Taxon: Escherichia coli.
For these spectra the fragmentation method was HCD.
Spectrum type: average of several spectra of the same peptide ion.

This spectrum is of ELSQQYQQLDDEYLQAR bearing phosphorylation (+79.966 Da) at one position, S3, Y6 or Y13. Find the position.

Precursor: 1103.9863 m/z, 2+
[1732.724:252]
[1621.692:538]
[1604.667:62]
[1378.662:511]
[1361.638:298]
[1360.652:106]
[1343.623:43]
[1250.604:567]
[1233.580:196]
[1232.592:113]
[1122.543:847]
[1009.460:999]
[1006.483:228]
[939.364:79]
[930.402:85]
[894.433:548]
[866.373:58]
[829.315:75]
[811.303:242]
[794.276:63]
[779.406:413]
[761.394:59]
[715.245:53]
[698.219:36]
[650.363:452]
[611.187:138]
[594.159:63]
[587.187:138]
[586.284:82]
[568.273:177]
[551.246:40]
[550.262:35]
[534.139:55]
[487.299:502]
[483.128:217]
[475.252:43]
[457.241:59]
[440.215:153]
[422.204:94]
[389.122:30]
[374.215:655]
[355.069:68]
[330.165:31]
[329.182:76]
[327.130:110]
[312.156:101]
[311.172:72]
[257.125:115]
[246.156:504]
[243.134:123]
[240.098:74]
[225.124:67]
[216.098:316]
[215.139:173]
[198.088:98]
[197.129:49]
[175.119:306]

site: Y6 | peptide: ELSQQY(ph)QQLDDEYLQAR. A fit to b3 at 330.165, b5 at 586.284 and y12 at 1621.692 is obtained with Y6 and not with S3. Ion evidence (y8 at 1009.460, y9 at 1122.543 and y10 at 1250.604) fits Y6, not Y13.

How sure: high
Labelled peaks:
| m/z | ion |
|---|---|
| 175.119 | y1 |
| 198.088 | internal SQ-H2O |
| 215.139 | a2 |
| 216.098 | internal SQ |
| 225.124 | b2-H2O |
| 243.134 | b2 |
| 246.156 | y2 |
| 257.125 | internal QQ |
| 311.172 | internal LSQ-H2O |
| 312.156 | b3-H2O |
| 329.182 | internal LSQ |
| 330.165 | b3 |
| 374.215 | y3 |
| 440.215 | b4-H2O |
| 457.241 | internal LSQQ |
| 487.299 | y4 |
| 568.273 | b5-H2O |
| 586.284 | b5 |
| 587.187 | internal SQQY(ph) |
| 650.363 | y5 |
| 761.394 | y6-H2O |
| 779.406 | y6 |
| 811.303 | b6-H2O |
| 829.315 | b6 |
| 866.373 | y13-H2O^2+ |
| 894.433 | y7 |
| 930.402 | y14-H2O^2+ |
| 939.364 | b7-H2O |
| 1009.460 | y8 |
| 1122.543 | y9 |
| 1232.592 | y10-H2O |
| 1233.580 | y10-NH3 |
| 1250.604 | y10 |
| 1360.652 | y11-H2O |
| 1361.638 | y11-NH3 |
| 1378.662 | y11 |
| 1604.667 | y12-NH3 |
| 1621.692 | y12 |
| 1732.724 | y13-NH3 |